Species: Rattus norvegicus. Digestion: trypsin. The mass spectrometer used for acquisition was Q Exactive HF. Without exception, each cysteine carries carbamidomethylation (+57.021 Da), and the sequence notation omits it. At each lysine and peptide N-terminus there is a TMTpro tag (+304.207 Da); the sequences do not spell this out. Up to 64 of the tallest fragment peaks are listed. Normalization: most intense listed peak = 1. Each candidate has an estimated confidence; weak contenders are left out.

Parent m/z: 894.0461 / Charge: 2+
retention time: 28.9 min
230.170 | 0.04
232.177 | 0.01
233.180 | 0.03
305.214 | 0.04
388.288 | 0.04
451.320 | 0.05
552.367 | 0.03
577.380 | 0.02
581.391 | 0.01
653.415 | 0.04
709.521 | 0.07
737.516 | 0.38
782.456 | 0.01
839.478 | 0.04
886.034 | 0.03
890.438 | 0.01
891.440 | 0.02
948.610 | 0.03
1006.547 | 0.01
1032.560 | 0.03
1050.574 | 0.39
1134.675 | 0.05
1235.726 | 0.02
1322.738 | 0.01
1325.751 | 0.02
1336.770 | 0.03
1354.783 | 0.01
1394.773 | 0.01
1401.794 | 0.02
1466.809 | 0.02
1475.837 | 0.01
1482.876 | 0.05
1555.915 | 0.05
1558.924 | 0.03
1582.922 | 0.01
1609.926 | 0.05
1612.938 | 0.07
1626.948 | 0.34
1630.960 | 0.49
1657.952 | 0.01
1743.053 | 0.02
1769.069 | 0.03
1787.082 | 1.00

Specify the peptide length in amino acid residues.
Residues: 8.

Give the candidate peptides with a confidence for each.
KPNGETTK
How sure: 99%

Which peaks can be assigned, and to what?
1787.082 is precursor | 1050.574 is y7 | 737.516 is b1 | 709.521 is a1 | 1134.675 is b5 | 451.320 is y1 | 305.214 is tag ion | 653.415 is y3 | 839.478 is y5 | 1032.560 is y7-H2O | 948.610 is b3 | 552.367 is y2 | 1336.770 is b7 | 1235.726 is b6 | 782.456 is y4

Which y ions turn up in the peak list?
y1, y2, y3, y4, y5 and y7.

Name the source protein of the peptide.
Sodium/calcium exchanger 1 (Slc8a1, Q01728), residues 114 to 121.

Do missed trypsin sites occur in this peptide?
It has none.

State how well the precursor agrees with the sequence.
The m/z calculates to 894.0458, so the error is +0.3 ppm.